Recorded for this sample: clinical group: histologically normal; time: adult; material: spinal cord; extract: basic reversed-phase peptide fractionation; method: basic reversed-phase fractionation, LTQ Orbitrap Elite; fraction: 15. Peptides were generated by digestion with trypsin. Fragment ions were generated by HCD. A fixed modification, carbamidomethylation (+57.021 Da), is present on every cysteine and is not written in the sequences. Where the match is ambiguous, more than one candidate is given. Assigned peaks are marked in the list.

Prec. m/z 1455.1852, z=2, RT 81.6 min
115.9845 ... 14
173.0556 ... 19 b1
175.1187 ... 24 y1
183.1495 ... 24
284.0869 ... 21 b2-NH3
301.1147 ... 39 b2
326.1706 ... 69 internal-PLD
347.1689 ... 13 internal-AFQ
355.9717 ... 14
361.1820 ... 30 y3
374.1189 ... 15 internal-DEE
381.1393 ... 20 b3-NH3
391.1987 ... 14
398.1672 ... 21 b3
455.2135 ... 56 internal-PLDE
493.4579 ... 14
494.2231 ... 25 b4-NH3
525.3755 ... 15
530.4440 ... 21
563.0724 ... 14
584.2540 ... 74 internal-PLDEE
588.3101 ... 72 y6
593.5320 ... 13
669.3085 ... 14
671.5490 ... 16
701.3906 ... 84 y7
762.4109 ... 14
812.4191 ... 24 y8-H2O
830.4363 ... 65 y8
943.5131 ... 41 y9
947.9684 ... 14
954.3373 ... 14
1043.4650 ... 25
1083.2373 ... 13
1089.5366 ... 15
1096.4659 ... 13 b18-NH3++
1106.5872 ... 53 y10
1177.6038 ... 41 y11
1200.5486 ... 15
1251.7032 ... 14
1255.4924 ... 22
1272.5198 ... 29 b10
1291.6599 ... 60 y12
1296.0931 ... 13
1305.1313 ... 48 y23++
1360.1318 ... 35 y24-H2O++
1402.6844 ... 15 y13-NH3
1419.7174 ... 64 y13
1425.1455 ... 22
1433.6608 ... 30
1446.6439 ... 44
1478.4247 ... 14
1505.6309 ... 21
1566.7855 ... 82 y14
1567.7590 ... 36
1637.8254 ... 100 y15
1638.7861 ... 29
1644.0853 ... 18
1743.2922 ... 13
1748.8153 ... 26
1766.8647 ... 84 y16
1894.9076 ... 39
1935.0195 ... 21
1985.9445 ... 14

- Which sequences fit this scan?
  (+43.01)-EQPLDEEMKEAFQNAYLELGGLGER
Probability: 0.99

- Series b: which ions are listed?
  b1, b2, b3 and b10.